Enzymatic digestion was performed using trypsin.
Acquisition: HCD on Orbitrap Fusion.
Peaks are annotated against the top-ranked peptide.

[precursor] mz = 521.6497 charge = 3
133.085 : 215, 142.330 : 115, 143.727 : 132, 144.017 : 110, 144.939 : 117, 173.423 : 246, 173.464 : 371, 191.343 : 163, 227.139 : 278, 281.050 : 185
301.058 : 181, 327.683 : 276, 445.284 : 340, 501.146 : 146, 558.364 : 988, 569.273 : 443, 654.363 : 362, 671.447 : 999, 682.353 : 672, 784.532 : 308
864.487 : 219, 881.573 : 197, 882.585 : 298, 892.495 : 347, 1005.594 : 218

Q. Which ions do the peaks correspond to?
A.
y3 +FLR(+10.01) 445.284
y4 +I 558.364
y5 +I 671.447
y6 +L 784.532
b4 569.273
b5 +L 682.353
b7 +PL 892.495
a5 654.363

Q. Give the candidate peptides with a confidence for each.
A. LR(+10.01)EC(+57.02)LPLIIFLR(+10.01), 99%

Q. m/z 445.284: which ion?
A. At m/z 445.284 the ion is y3, which denotes the last 3 residues (FLR), charge 1+.

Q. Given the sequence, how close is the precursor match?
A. The calculated m/z is 521.6500, so the error is -0.5 ppm.

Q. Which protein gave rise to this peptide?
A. Small ribosomal subunit protein eS4, X isoform (RPS4X, P62701), residues 38 to 49.

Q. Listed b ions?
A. b4, b5 and b7.